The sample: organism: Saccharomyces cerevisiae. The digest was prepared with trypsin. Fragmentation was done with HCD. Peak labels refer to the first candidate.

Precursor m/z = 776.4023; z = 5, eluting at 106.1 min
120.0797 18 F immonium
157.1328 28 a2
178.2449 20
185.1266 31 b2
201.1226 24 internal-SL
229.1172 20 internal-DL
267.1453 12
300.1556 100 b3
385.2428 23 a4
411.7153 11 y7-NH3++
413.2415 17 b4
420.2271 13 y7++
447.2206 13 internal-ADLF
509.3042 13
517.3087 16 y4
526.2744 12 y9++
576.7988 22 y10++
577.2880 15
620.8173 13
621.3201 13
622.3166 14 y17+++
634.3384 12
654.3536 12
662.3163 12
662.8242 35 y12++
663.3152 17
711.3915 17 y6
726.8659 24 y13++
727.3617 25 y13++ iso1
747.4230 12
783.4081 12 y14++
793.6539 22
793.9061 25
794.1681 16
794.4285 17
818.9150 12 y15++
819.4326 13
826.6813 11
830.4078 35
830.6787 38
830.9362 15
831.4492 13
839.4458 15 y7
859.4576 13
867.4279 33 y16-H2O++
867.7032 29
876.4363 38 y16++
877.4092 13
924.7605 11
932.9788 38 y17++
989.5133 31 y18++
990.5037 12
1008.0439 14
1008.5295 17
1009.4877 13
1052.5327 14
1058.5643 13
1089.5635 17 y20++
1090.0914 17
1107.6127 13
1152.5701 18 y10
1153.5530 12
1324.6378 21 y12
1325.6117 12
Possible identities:
* IADLFFSQNHIQQGTSLLLDALKGDTPDQGHLQTR | 0.90
PTMs: none | Molecular formula: C170H269N49O55 | Bond coverage: 16 of 34